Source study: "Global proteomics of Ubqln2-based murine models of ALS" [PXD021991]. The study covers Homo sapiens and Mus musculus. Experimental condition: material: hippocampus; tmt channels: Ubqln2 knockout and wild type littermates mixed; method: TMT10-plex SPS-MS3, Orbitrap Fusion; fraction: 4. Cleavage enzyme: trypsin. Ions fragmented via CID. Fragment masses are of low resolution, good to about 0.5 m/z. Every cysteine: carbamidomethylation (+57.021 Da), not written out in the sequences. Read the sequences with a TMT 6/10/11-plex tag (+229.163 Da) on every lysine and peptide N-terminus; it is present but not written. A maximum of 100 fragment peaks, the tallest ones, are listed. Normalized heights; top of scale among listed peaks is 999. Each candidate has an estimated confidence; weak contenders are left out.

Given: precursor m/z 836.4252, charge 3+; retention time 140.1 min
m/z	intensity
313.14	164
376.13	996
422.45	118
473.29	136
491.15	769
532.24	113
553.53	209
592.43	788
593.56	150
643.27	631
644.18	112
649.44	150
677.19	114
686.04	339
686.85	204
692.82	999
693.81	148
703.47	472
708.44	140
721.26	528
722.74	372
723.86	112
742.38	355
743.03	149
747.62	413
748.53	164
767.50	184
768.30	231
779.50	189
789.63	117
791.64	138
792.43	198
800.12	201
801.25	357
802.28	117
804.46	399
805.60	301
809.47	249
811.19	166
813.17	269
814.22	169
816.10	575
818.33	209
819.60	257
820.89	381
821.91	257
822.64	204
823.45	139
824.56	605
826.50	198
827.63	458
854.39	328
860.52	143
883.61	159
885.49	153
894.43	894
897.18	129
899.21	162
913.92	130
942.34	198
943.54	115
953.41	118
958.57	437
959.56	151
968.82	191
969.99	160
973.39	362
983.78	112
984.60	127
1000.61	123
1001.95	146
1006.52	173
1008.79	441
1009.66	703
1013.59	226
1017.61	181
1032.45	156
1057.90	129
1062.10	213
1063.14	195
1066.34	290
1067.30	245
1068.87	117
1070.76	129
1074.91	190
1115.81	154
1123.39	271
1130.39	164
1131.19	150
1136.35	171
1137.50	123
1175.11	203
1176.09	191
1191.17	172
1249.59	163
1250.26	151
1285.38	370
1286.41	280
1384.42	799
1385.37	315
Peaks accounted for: y1 376.13; y2 491.15; y3 592.43; y4 721.26; y7 1123.39; y13^2 883.61; b6 742.38; b8 942.34; b11 1285.38; b12 1384.42; b12^2 692.82; b15^2 894.43; b16^2 958.57; b17^2 1008.79; b18^2 1066.34; b5 or b11^2 643.27; y3 M+1 593.56; b11 M+1 1286.41; b12 M+1 1385.37
Shortlist: {"AVGDAVAEDEVVCEIETDK": "99%"}
PTMs: only the fixed ones
Formula: C100[13C]8H177N23[15N]2O40S
Monoisotopic mass: 2506.2514 Da
Precursor mass error: +0.9 ppm
Share of listed intensity explained: 36%
Backbone bonds with an ion: 8 of 18
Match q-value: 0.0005
Order not fixed by the main ion series: A1-V6, A7-E8, D9-V11, C13-I15